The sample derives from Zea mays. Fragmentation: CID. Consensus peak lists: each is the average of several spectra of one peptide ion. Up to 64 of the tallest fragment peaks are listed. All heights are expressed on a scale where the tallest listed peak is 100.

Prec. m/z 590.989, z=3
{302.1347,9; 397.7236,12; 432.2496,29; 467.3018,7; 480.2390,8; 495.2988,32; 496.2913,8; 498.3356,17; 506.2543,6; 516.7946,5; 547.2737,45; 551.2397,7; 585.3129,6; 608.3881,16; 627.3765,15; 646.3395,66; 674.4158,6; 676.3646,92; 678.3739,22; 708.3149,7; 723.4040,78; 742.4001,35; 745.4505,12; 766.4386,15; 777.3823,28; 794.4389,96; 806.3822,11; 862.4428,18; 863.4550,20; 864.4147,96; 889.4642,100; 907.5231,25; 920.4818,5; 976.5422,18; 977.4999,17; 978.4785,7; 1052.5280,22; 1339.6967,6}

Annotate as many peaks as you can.
302.13 [y3-NH3] | 397.72 [b8²⁺] | 432.25 [y4] | 467.30 [a5] | 480.24 [y9-H2O²⁺] | 495.30 [b5] | 547.27 [y5] | 585.31 [precursor-NH3³⁺] | 608.39 [b6] | 646.34 [y6] | 723.40 [b7] | 766.44 [a8] | 777.38 [y7] | 794.44 [b8] | 864.41 [y8] | 907.52 [b9] | 976.54 [b10-H2O] | 977.50 [y9] | 1339.70 [b13]

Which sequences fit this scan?
1) ARPAVIDALSMVDLSGR, 0.99

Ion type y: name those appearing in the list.
y4, y5, y6, y7, y8 and y9.

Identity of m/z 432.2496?
The peak at m/z 432.2496 is the ion y4, which here means the last 4 residues (LSGR), charge 1+.

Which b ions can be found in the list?
b5, b6, b7, b8, b9 and b13.